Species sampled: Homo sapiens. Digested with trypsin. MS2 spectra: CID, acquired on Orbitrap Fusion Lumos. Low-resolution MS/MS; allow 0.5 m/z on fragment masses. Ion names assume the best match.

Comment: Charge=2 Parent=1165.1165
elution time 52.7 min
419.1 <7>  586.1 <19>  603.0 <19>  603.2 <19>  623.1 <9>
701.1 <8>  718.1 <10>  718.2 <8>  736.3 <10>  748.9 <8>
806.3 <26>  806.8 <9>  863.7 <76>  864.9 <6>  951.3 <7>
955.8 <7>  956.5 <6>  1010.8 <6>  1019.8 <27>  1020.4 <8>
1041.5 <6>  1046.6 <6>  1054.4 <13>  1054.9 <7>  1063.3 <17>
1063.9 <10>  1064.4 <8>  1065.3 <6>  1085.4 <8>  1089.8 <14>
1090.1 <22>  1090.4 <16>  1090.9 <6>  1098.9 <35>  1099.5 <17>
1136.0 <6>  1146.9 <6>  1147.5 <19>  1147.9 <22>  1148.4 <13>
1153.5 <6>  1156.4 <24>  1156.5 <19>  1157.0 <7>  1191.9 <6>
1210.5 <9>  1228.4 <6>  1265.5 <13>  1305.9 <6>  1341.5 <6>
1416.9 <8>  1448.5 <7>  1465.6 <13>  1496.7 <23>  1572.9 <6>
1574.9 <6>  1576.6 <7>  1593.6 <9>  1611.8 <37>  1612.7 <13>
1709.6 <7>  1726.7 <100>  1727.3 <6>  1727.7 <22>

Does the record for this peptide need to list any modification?
Yes, the peptide has a TMTpro tag on the N-terminus and a TMTpro tag on K8.

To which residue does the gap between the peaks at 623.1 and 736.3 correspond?
Peak-to-peak difference 113.2; matches leucine or isoleucine (L/I), residue mass 113.1.

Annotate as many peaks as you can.
586.1: y6-NH3, 603.0: y6, 623.1: b3, 701.1: y7-NH3, 718.1: y7, 736.3: b4, 748.9: b8++, 806.3: b9++, 863.7: b10++, 951.3: b6, 1046.6: b7-H2O, 1098.9: b15++, 1265.5: y9, 1448.5: y11-NH3, 1465.6: y11, 1496.7: b8, 1576.6: y12-NH3, 1593.6: y12, 1611.8: b9, 1612.7: b9 M+1, 1726.7: b10

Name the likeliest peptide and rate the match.
(tmtpro)-NGFIQSLK(tmtpro)DDPSQSAN 99%